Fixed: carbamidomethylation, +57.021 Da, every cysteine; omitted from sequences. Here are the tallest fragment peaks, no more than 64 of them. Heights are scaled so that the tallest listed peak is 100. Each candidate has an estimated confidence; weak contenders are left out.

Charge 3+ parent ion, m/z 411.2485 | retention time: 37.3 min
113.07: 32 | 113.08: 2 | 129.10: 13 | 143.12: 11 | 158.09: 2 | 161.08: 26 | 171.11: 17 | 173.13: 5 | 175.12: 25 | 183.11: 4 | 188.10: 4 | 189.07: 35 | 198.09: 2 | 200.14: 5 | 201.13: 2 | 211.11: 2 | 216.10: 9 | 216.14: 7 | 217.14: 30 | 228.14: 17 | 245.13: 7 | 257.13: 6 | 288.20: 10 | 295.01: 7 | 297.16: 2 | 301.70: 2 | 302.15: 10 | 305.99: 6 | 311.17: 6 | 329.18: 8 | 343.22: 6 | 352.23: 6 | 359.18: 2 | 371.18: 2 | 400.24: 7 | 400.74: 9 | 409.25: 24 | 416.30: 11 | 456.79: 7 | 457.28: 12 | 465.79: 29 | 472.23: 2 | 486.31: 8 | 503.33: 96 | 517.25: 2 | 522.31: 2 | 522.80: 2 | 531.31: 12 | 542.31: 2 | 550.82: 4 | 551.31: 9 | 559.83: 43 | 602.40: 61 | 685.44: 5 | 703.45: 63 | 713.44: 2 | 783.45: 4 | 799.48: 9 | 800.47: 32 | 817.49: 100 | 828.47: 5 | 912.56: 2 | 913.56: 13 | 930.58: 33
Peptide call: LGMLNTVSKIR - high, 99%
PTMs: none
Share of listed intensity explained: 91%
Bonds covered: 10 of 10
Observed mass: 1230.724 Da
Order taken from the database: none
Annotated peaks:
175.12: y1 +R
288.20: y2 +I
416.30: y3 +K
503.33: y4 +S
602.40: y5 +V
301.70: y5++
703.45: y6 +T
352.23: y6++
817.49: y7 +N
409.25: y7++
930.58: y8 +L
465.79: y8++
531.31: y9++ +M
559.83: y10++ +G
171.11: b2 +LG
302.15: b3 +M
158.09: y1-NH3
200.14: y3-NH3++
486.31: y4-NH3
685.44: y6-H2O
343.22: y6-H2O++
799.48: y7-H2O
800.47: y7-NH3
400.24: y7-H2O++
400.74: y7-NH3++
912.56: y8-H2O
913.56: y8-NH3
456.79: y8-H2O++
457.28: y8-NH3++
522.31: y9-H2O++
522.80: y9-NH3++
550.82: y10-H2O++
551.31: y10-NH3++
143.12: a2
161.08: internal GM-CO
173.13: internal TV-CO
183.11: internal TV-H2O
188.10: internal NT-CO
189.07: internal GM
198.09: internal NT-H2O
201.13: internal TV
216.10: internal NT
216.14: internal SK
217.14: internal ML-CO
228.14: internal LN
245.13: internal ML
311.17: internal LNT-H2O
329.18: internal LNT
359.18: internal MLN

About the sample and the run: The analysed material came from Homo sapiens. Digestion protease: trypsin. Fragmentation by HCD.